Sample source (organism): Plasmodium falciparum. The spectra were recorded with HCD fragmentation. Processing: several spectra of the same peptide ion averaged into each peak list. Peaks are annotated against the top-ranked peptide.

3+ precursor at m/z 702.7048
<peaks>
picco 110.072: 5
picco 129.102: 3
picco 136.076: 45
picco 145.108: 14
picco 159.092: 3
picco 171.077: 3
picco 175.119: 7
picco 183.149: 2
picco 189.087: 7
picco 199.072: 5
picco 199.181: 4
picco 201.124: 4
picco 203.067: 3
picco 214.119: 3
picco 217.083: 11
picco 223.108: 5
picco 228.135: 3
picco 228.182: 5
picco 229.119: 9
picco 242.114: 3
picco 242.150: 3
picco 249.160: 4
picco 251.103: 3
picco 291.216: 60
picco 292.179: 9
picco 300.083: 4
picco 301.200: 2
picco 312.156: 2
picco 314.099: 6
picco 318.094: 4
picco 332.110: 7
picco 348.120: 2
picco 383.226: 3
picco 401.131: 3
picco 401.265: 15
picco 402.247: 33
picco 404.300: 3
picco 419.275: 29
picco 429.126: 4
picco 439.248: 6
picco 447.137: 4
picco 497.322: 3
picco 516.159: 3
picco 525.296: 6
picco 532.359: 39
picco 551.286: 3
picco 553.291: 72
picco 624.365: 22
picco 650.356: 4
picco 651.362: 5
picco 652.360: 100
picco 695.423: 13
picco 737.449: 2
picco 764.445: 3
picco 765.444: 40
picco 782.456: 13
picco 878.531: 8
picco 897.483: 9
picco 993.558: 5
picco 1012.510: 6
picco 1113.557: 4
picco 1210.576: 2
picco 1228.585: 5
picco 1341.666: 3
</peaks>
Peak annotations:
- 291.216: y1
- 419.275: y2
- 532.359: y3
- 695.423: y4
- 782.456: y5
- 897.483: y6
- 1012.510: y7
- 1113.557: y8
- 1228.585: y9
- 1341.666: y10
- 292.179: b1
- 439.248: b2
- 553.291: b3
- 652.360: b4
- 765.444: b5
- 878.531: b6
- 993.558: b7
- 401.265: y2-H2O
- 402.247: y2-NH3
- 764.445: y5-H2O
- 1210.576: y9-H2O
- 525.296: a3
- 624.365: a4
- 737.449: a5
- 189.087: internal DT-CO
- 199.072: internal DT-H2O
- 201.124: internal ID-CO
- 203.067: internal DS
- 214.119: internal NV
- 217.083: internal DT
- 223.108: internal SY-CO
- 229.119: internal ID
- 242.150: internal LQ
- 251.103: internal SY
- 300.083: internal DDS-H2O
- 314.099: internal DTD-H2O
- 318.094: internal DDS
- 332.110: internal DTD
- 447.137: internal DTDD
- 136.076: immonium Y
- 145.108: intact tag
Peptide: (itraq4)-FFNVIIDTDDSYLQK(itraq4) (prob. 99%)
Modified residues: an iTRAQ 4-plex tag on the N-terminus and an iTRAQ 4-plex tag on K15
Molecular formula: C92[13C]6H148N20[15N]2O29
Calculated monoisotopic mass: 2105.0925 Da
Intensity explained: 89%
Backbone bonds with an ion: 14 of 14